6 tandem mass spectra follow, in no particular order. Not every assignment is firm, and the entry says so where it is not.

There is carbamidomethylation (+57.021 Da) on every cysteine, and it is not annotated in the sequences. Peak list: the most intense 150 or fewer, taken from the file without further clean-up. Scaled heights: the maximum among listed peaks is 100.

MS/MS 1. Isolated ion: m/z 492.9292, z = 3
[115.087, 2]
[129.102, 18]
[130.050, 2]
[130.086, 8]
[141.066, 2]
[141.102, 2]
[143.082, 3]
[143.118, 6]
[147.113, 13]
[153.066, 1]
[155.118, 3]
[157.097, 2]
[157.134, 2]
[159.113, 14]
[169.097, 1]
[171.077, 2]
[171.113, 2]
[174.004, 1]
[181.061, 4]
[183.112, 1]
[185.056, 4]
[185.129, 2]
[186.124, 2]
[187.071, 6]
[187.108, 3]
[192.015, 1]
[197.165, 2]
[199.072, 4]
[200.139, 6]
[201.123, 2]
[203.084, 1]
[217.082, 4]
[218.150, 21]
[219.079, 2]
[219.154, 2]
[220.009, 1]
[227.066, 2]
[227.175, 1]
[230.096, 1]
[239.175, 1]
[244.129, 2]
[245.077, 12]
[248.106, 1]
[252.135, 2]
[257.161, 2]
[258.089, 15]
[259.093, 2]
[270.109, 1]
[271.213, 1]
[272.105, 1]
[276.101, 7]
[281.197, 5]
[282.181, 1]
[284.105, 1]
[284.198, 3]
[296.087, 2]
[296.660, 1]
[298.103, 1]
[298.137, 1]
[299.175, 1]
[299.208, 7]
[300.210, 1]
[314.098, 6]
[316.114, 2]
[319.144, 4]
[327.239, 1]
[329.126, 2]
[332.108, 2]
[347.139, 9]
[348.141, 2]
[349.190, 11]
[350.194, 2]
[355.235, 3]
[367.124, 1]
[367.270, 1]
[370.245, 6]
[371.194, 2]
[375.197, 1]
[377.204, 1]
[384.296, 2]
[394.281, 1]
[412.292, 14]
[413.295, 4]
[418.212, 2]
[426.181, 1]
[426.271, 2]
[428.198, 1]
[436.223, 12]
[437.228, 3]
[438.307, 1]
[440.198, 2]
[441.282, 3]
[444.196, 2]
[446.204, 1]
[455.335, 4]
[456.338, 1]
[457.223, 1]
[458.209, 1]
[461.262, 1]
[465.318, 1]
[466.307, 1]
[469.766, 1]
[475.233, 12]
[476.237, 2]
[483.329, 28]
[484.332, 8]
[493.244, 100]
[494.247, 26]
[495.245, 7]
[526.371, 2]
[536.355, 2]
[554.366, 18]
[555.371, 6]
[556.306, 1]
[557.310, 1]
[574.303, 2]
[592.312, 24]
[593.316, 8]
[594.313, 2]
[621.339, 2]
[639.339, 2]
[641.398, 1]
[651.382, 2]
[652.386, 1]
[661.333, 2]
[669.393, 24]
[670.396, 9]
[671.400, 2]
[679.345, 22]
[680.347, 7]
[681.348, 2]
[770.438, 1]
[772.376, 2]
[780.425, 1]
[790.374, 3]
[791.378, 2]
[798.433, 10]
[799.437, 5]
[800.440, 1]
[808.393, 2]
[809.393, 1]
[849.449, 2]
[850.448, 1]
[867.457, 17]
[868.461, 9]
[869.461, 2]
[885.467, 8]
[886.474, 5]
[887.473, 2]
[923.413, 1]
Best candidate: KGILAADESVGSMAK
ID confidence: almost certain, 99%
Share of listed intensity explained: 71%
Measured neutral mass: 1475.766 Da
Peak assignments: 483.33 -> b5, 669.39 -> b7, 592.31 -> y6, 679.35 -> y7, 218.15 -> y2, 129.10 -> y1-H2O, 554.37 -> b6, 867.46 -> b9-H2O, 258.09 -> GSM-H2O internal, 159.11 -> SV-CO internal, 412.29 -> b4, 147.11 -> y1, 245.08 -> DE internal, 436.22 -> y4, 475.23 -> y5-H2O, 349.19 -> y3, 798.43 -> b8, 670.40 -> b7 isotope, 868.46 -> b9-H2O isotope, 347.14 -> GSMA internal, 885.47 -> b9, 484.33 -> b5 isotope, 130.09 -> y1-NH3, 593.32 -> y6 isotope, 276.10 -> GSM internal, 680.35 -> y7 isotope, 299.21 -> b3, 200.14 -> y2-H2O, 187.07 -> AD internal, 555.37 -> b6 isotope, 143.12 -> GI-CO internal, 314.10 -> DES-H2O internal, 886.47 -> b9 isotope, 799.44 -> b8 isotope, 281.20 -> b3-H2O, 455.34 -> a5, 413.30 -> b4 isotope, 217.08 -> ES internal, 199.07 -> ES-H2O internal, 355.24 -> GILA internal, 284.20 -> GIL internal, 187.11 -> SV internal, 437.23 -> y4 isotope, 790.37 -> y8-H2O, 143.08 -> AA internal, 316.11 -> ADE internal, 185.13 -> LA internal, 348.14 -> GSMA internal isotope, 384.30 -> a4, 219.15 -> y2 isotope, 157.13 -> LA-CO internal, 476.24 -> y5-H2O isotope, 526.37 -> a6, 671.40 -> b7 2nd isotope, 681.35 -> y7 2nd isotope, 350.19 -> y3 isotope, 244.13 -> SVG internal, 808.39 -> y8, 651.38 -> b7-H2O, 661.33 -> y7-H2O, 259.09 -> GSM-H2O internal isotope, 141.10 -> b3-H2O++, 791.38 -> y8-H2O isotope, 227.07 -> DE-H2O internal, 171.11 -> GI internal, 536.36 -> b6-H2O, 201.12 -> y2-NH3, 869.46 -> b9-H2O 2nd isotope, 418.21 -> y4-H2O, 115.09 -> AA-CO internal, 371.19 -> LAAD internal, 574.30 -> y6-H2O, 332.11 -> DES internal, 887.47 -> b9 2nd isotope, 157.10 -> VG internal, 186.12 -> b2, 219.08 -> SM internal, 169.10 -> b2-NH3, 456.34 -> a5 isotope, 809.39 -> y8 isotope, 296.66 -> y6++, 271.21 -> a3, 203.08 -> MA internal, 800.44 -> b8 2nd isotope, 770.44 -> a8, 300.21 -> b3 isotope, 780.43 -> b8-H2O, 394.28 -> b4-H2O, 298.10 -> ADE-H2O internal, 652.39 -> b7-H2O isotope, 641.40 -> a7, 282.18 -> b3-NH3, 465.32 -> b5-H2O, 227.18 -> IL internal, 923.41 -> y9, 466.31 -> b5-NH3

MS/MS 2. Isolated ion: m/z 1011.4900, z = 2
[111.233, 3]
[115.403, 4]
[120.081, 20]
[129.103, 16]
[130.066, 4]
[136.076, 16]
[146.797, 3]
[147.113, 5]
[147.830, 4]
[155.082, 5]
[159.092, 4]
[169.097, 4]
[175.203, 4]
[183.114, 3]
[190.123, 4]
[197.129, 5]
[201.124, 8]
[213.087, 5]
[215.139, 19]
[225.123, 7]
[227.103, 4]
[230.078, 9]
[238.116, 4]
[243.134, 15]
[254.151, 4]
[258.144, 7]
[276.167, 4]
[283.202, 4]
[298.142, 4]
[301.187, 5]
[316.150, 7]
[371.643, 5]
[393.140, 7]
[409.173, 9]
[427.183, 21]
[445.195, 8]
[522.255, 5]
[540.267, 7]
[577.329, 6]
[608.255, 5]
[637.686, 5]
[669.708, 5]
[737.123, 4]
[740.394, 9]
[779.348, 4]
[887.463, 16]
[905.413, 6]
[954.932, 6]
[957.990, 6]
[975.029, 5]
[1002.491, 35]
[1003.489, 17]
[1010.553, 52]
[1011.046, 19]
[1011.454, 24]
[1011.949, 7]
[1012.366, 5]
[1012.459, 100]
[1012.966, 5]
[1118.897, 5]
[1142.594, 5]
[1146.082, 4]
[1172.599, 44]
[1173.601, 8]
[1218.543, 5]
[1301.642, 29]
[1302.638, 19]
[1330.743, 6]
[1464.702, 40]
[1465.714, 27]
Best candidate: EIDSLYEGIDFYTSITR
ID confidence: almost certain, 99%
Share of listed intensity explained: 48%
Measured neutral mass: 2020.965 Da
Peak assignments: 1172.60 -> y10, 1464.70 -> y12, 1002.49 -> y8, 1301.64 -> y11, 1465.71 -> y12 isotope, 427.18 -> b4-H2O, 120.08 -> imm(F), 215.14 -> a2, 1302.64 -> y11 isotope, 1003.49 -> y8 isotope, 136.08 -> imm(Y), 887.46 -> y7, 243.13 -> b2, 740.39 -> y6, 445.20 -> b4, 201.12 -> SL internal, 1173.60 -> y10 isotope, 540.27 -> b5-H2O, 316.15 -> IDS internal, 225.12 -> b2-H2O, 577.33 -> y5, 276.17 -> y2, 298.14 -> IDS-H2O internal, 183.11 -> SL-H2O internal

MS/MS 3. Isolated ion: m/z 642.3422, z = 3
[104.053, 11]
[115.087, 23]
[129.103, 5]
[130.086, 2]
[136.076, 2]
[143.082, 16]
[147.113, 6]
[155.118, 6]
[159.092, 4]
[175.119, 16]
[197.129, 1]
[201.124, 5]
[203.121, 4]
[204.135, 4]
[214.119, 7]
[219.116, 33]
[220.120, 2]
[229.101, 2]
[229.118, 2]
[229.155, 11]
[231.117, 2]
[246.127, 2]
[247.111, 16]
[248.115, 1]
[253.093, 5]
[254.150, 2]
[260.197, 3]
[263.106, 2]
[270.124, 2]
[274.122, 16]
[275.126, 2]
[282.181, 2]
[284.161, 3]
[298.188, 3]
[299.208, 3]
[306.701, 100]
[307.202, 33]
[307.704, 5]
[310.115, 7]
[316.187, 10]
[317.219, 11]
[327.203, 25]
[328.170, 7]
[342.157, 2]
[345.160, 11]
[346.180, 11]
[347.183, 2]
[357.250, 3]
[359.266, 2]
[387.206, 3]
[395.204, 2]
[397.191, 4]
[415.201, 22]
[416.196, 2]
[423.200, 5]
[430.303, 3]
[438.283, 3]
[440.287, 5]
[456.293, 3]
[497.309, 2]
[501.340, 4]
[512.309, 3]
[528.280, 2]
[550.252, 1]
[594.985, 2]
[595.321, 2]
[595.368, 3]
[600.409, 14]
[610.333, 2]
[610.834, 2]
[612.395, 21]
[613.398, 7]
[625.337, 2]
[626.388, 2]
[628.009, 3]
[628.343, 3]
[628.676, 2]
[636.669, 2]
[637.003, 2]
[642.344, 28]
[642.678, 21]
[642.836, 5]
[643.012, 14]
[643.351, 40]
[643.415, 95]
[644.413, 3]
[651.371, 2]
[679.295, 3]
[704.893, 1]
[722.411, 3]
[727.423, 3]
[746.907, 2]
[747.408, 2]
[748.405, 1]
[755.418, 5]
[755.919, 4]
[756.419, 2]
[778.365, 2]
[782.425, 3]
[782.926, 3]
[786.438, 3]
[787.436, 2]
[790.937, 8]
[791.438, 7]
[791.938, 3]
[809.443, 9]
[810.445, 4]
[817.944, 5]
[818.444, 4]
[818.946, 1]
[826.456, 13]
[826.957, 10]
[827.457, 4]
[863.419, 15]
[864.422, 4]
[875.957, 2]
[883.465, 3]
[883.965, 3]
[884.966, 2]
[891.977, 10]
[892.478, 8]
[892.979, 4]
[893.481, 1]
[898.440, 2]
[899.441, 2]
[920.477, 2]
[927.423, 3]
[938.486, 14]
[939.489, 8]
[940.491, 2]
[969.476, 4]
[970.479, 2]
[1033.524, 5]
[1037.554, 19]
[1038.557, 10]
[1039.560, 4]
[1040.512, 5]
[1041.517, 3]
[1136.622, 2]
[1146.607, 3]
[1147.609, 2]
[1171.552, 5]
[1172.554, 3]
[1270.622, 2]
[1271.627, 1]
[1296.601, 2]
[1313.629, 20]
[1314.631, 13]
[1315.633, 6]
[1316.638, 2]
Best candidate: (carb)-VMAATNRPNSIDPALRR
ID confidence: almost certain, 99%
Share of listed intensity explained: 46%
Measured neutral mass: 1924.005 Da
Peak assignments: 306.70 -> y5++, 307.20 -> y5++ isotope, 642.34 -> p+++, 115.09 -> a1, 612.40 -> y5, 642.68 -> p+++ isotope, 1313.63 -> b12, 175.12 -> y1, 274.12 -> b2, 143.08 -> b1, 643.01 -> p+++ 2nd isotope, 1314.63 -> b12 isotope, 826.46 -> y15++, 104.05 -> imm(M), 345.16 -> b3, 826.96 -> y15++ isotope, 891.98 -> y16++, 892.48 -> y16++ isotope, 790.94 -> y14++, 791.44 -> y14++ isotope, 613.40 -> y5 isotope, 1315.63 -> b12 2nd isotope, 201.12 -> SI internal, 755.42 -> y13++, 817.94 -> y15-NH3++, 307.70 -> y5++ 2nd isotope, 827.46 -> y15++ 2nd isotope, 818.44 -> y15-NH3++ isotope, 892.98 -> y16++ 2nd isotope, 755.92 -> y13++ isotope, 782.43 -> y14-NH3++, 883.47 -> y16-NH3++, 595.37 -> y5-NH3, 727.42 -> y6, 438.28 -> PALR internal, 782.93 -> y14-NH3++ isotope, 883.97 -> y16-NH3++ isotope, 791.94 -> y14++ 2nd isotope, 298.19 -> y5-NH3++, 636.67 -> p-NH3+++, 229.12 -> ID internal, 416.20 -> b4, 282.18 -> PAL internal, 756.42 -> y13++ 2nd isotope, 275.13 -> b2 isotope, 637.00 -> p-NH3+++ isotope, 747.41 -> y13-NH3++ isotope, 1316.64 -> b12 3rd isotope, 246.13 -> a2, 594.99 -> y16+++, 595.32 -> y16+++ isotope, 746.91 -> y13-NH3++, 875.96 -> b16++, 1296.60 -> b12-NH3, 818.95 -> y15-NH3++ 2nd isotope, 893.48 -> y16++ 3rd isotope, 704.89 -> y12++

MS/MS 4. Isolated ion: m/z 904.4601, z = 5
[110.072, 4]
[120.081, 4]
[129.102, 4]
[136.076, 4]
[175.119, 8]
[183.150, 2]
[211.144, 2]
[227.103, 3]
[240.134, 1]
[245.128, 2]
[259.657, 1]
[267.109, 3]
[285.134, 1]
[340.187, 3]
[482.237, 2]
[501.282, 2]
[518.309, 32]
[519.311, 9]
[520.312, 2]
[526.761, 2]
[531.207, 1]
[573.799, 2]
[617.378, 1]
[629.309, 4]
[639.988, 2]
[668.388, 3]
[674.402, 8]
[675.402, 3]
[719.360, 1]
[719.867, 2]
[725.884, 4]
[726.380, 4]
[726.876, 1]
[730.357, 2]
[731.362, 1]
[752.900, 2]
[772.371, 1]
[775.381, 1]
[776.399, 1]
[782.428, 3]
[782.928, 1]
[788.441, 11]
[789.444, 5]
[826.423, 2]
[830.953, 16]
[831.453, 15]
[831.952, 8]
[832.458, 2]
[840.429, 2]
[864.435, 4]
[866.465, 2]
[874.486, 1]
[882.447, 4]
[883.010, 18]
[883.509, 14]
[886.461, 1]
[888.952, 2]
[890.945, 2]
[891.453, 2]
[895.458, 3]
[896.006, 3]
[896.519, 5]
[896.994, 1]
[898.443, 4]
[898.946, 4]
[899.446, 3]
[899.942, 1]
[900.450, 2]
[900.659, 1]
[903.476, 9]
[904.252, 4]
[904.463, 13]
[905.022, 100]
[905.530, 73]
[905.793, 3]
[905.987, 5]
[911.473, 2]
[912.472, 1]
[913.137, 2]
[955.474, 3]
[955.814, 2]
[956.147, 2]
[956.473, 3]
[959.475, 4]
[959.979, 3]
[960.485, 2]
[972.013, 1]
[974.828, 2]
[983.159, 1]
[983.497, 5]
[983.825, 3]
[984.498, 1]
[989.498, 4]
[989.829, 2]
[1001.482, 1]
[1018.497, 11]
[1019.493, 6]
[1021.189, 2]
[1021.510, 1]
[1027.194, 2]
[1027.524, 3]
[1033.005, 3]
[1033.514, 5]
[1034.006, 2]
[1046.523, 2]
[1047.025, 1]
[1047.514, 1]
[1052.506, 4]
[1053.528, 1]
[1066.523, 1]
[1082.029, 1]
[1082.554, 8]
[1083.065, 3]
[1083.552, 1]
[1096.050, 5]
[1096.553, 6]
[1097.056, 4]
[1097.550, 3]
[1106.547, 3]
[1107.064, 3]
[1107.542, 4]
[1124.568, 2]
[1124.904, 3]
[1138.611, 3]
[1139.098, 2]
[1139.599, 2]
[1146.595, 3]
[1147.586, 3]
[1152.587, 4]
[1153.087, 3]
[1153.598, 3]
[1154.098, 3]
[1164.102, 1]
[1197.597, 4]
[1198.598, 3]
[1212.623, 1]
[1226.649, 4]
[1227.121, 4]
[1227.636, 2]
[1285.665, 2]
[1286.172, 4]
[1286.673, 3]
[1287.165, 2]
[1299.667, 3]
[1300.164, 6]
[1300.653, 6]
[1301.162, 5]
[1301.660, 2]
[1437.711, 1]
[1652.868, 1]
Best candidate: YRQ(deam)VLFSADDRVKKCIGGVIFFHETLYQKDDNGVPFVR
ID confidence: about even, 60%
Competing matches: YRQVLFSADDRVKKCIGGVIFFHETLYQKDDNGVPFVR selected as M+1 (less likely, 30%)
Measured neutral mass: 4517.264 Da
Peak assignments, taking the likeliest candidate: 518.31 -> y4, 904.46 -> p^5, 1018.50 -> y9, 788.44 -> y7, 519.31 -> y4 isotope, 175.12 -> y1, 674.40 -> y6, 1019.49 -> y9 isotope, 789.44 -> y7 isotope, 1033.51 -> y17++ isotope, 629.31 -> y11-NH3++, 959.48 -> y16++, 110.07 -> imm(H), 120.08 -> imm(F), 136.08 -> imm(Y), 1146.60 -> y10, 675.40 -> y6 isotope, 1106.55 -> y18++, 959.98 -> y16++ isotope, 1033.01 -> y17++, 826.42 -> y14++, 890.95 -> y15++, 639.99 -> y16+++, 960.49 -> y16++ 2nd isotope, 520.31 -> y4 2nd isotope, 891.45 -> y15++ isotope, 573.80 -> y10++, 501.28 -> y4-NH3, 719.36 -> y12++, 617.38 -> y5, 1437.71 -> y12, 1212.62 -> y20++, 259.66 -> y4++, 1652.87 -> y28-H2O++

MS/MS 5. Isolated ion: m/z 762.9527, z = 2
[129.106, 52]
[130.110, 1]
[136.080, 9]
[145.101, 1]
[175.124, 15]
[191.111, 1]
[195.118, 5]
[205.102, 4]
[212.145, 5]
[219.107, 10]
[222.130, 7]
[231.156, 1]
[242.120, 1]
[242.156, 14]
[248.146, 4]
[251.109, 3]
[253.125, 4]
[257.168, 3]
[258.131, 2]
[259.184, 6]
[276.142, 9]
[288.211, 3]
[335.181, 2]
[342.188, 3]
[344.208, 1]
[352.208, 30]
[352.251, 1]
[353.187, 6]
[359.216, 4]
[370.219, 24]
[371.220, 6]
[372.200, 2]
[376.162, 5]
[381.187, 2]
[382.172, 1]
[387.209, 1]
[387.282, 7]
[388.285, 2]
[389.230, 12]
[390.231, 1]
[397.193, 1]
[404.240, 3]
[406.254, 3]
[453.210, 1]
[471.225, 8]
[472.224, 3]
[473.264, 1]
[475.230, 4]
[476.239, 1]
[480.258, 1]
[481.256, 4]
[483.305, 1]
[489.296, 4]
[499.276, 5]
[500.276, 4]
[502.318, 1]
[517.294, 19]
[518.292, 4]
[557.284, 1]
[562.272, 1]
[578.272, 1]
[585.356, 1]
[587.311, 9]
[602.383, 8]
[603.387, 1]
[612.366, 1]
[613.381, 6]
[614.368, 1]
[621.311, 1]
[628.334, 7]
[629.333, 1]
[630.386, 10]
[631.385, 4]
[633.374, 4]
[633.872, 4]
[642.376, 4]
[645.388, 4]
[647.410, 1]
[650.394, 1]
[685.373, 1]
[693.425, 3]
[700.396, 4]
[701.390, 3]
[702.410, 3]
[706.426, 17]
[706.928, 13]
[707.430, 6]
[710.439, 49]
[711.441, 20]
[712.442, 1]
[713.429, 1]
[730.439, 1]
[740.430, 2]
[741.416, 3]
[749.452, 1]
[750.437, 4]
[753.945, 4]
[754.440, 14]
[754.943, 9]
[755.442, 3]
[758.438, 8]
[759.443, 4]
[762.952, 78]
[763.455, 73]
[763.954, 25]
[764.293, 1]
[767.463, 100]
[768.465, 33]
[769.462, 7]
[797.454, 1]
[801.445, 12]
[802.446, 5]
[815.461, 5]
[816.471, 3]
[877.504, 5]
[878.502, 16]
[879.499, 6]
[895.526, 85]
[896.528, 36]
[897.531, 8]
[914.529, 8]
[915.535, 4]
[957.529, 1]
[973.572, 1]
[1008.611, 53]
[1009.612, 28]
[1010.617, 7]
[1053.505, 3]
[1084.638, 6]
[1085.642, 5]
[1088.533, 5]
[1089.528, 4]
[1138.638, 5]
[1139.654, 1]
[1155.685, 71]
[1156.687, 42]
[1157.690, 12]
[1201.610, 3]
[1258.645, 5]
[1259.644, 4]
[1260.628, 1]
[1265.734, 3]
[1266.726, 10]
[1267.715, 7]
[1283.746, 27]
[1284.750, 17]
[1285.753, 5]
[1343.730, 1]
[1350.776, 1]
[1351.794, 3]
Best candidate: LKQFIQGPPEVIR
ID confidence: highly likely, 85%
Share of listed intensity explained: 17%
Measured neutral mass: 1523.891 Da
Peak assignments: 762.95 -> p++, 763.46 -> p++ isotope, 763.95 -> p++ 2nd isotope, 754.44 -> p-NH3++, 630.39 -> b5, 754.94 -> p-NH3++ isotope, 613.38 -> b5-NH3, 877.50 -> y8-H2O, 1138.64 -> b10, 753.95 -> p-H2O++, 631.39 -> b5 isotope, 741.42 -> b6-NH3, 755.44 -> p-NH3++ 2nd isotope, 797.45 -> b7-H2O, 1350.78 -> b12

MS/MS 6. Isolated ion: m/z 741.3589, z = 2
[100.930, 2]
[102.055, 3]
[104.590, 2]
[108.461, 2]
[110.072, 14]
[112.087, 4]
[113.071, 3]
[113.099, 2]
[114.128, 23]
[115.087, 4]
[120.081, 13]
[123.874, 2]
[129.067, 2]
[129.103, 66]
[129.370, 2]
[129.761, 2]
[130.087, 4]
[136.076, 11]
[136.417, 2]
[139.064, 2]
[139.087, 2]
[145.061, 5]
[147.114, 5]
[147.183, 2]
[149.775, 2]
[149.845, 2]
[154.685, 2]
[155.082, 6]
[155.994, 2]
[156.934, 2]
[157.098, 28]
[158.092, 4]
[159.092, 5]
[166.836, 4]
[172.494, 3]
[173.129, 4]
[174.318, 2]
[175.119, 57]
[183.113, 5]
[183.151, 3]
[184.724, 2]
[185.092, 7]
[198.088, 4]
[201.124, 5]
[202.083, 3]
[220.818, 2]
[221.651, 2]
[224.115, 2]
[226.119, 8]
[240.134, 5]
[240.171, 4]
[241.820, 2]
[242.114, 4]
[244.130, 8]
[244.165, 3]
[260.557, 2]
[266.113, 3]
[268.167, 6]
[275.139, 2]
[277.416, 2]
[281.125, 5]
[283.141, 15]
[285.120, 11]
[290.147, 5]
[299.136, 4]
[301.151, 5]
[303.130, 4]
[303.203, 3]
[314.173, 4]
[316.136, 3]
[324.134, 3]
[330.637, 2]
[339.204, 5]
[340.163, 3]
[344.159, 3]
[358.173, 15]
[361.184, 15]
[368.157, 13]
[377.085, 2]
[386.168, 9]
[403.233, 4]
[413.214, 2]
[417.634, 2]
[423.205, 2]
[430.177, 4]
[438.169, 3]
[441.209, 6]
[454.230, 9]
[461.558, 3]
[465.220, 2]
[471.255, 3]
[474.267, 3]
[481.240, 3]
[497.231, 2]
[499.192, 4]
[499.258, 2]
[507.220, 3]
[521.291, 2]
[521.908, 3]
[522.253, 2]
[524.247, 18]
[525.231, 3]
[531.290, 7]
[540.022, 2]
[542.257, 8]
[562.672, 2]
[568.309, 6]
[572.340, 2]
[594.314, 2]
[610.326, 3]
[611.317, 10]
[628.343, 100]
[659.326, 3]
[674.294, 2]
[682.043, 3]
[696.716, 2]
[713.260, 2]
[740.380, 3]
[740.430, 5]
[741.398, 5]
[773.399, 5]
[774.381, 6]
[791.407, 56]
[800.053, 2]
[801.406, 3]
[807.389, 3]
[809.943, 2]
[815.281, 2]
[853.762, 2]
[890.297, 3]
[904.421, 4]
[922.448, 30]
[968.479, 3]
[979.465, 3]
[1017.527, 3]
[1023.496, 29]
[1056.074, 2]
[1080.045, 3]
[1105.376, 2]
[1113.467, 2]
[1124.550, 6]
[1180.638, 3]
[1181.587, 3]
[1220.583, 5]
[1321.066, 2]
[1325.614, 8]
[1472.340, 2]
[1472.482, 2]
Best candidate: (carb)-LSGGTTMYPGIADR
ID confidence: almost certain, 99%
Share of listed intensity explained: 58%
Measured neutral mass: 1480.703 Da
Peak assignments: 628.34 -> y6, 129.10 -> a1, 175.12 -> y1, 791.41 -> y7, 922.45 -> y8, 1023.50 -> y9, 157.10 -> b1, 283.14 -> b3-H2O, 361.18 -> y3, 358.17 -> b4, 136.08 -> imm(Y), 611.32 -> y6-NH3, 454.23 -> PGIAD internal, 1325.61 -> y13, 542.26 -> b6-H2O, 226.12 -> b2-H2O, 244.13 -> b2, 531.29 -> y5, 155.08 -> PG internal, 1124.55 -> y10, 774.38 -> y7-NH3, 441.21 -> b5-H2O, 268.17 -> PGI internal, 339.20 -> PGIA internal, 773.40 -> y7-H2O, 145.06 -> SG internal, 290.15 -> y2, 1220.58 -> y12-H2O, 301.15 -> b3, 158.09 -> y1-NH3, 112.09 -> imm(R-NH3), 303.13 -> SGGT internal, 202.08 -> SGG internal, 344.16 -> y3-NH3, 340.16 -> b4-H2O, 474.27 -> y4

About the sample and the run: The sample under study is from Homo sapiens. Dissociation method: HCD.